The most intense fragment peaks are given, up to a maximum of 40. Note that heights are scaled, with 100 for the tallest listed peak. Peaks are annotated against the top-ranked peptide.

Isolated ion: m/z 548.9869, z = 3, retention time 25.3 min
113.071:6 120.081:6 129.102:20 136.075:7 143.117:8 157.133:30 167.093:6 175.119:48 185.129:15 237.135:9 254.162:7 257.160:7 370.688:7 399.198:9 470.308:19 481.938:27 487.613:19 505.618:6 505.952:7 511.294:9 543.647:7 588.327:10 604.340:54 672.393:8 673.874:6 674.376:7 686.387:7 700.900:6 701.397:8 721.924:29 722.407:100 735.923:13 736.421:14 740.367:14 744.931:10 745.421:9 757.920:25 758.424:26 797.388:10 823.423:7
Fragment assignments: 722.407 is y_13-NH3^2; 604.340 is y_11^2; 175.119 is y_1; 157.133 is a_2; 758.424 is y_14-NH3^2 isotope; 757.920 is y_14-NH3^2; 487.613 is y_13^3; 470.308 is y_4; 185.129 is b_2; 736.421 is b_14^2 isotope; 735.923 is b_14^2; 588.327 is b_11^2; 511.294 is y_14^3; 254.162 is int(PR); 257.160 is y_2-NH3; 686.387 is b_13^2; 823.423 is b_8; 674.376 is y_12-NH3^2 isotope; 673.874 is y_12-NH3^2
Ranking:
1. IAPRPAC[+57.0215]GPVRPVVR: 0.90
Mods: carbamidomethylation on C7; Chemical formula: C72H125N25O17S; Mass error: -1.0 ppm; Backbone bonds with an ion: 7 of 14; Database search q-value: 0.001; From protein: 60S ribosomal protein L13 (RPL13, F6ZX61); Protein's organism: Equus caballus; Measured neutral mass: 1643.939 Da

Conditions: Material from Equus caballus was analysed. Experimental condition: material: embryo (conceptus). Enzyme: trypsin. Fragmentation by HCD; spectra measured on Q Exactive HF.